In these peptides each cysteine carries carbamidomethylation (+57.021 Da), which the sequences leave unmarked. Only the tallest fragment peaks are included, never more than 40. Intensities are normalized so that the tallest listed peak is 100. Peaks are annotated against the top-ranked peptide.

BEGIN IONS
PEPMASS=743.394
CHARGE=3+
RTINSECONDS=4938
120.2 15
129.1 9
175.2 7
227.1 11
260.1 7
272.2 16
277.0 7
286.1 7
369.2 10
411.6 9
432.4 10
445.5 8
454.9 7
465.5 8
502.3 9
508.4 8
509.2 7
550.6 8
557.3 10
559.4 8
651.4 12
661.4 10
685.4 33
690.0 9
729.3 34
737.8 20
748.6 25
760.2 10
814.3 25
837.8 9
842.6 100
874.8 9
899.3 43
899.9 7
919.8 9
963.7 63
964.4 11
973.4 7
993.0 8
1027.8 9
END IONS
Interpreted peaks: 272.2 = y2; 557.3 = y4; 814.3 = y16^2; 842.6 = y17^2; 899.3 = y18^2; 963.7 = y19^2; 432.4 = b3; 729.3 = b14^2; 286.1 = b2-NH3; 685.4 = b20^3 or y20^3; 748.6 = y15^2 or b15-H2O^2; 1027.8 = y20^2 or b20^2; 737.8 = prec-H2O^3
Call: (carb)-MKEIGMGALLAVAQGSAREPR (confidence 55%) or MK(carb)EIGMGALLAVAQGSAREPR (confidence 35%)
The doubt is over which residue is modified.
Species: Methylorubrum extorquens
Measured neutral mass: 2227.160 Da

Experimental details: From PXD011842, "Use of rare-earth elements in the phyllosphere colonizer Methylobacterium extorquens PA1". In terms of species, the sample is from Methylorubrum extorquens PA1. Conditions of this sample: strain: PA1; material: bacterial cells. Protease: trypsin. The instrument in this experiment was Orbitrap Fusion; ions were fragmented by HCD. Fragment m/z values are accurate only to about 0.5.